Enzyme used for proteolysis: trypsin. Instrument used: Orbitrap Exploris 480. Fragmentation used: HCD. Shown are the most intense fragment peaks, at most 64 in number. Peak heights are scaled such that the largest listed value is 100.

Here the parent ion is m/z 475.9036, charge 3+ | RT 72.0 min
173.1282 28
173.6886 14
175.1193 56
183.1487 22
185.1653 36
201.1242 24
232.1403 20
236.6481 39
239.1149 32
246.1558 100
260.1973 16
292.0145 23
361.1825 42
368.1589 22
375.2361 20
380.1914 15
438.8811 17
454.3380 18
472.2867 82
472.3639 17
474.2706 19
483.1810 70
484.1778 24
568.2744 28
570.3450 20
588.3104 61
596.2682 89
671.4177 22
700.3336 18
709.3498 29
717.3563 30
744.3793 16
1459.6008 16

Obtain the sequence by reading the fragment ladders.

The precursor's neutral mass is 1424.689 Da, given m/z 475.9036 and charge 3+.

y ions, from the C-terminus, starting at water plus a proton (19.018):
y1 175.1193: +156.1015 = R
y2 246.1558: +71.0365 = A
y3 361.1825: +115.0267 = D
y4 474.2706: +113.0881 = L/I
y5 588.3104: +114.0398 = N
y6 717.3563: +129.0459 = E
The whole peptide (MH+) lies 708.34 above the last y ion, matching residues not identified by this step

b series, reading in from the N-terminus, initial value a proton (1.007):
b2 239.1149: +238.1076 = a gap that could be H + T
b3 368.1589: +129.0440 = E
b4 483.1810: +115.0221 = D
b5 596.2682: +113.0872 = L/I
b6 709.3498: +113.0816 = L/I

So far the sequence reads <gap 238.1076>EDLLENLDAR, with masses in place of the unread parts. Any L could be I.

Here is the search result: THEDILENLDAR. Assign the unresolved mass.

- TH: calculated 238.107, observed 238.1076
Calculated mass 1424.690 Da; observed 1424.689 Da.

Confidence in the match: 99%
Peak annotations: y(1) = 175.1193; b(2) = 239.1149; y(2) = 246.1558; y(3) = 361.1825; b(3) = 368.1589; y(4) = 474.2706; b(4) = 483.1810; a(5) = 568.2744; y(5) = 588.3104; b(5) = 596.2682; y(6)-NH3 = 700.3336; b(6) = 709.3498; y(6) = 717.3563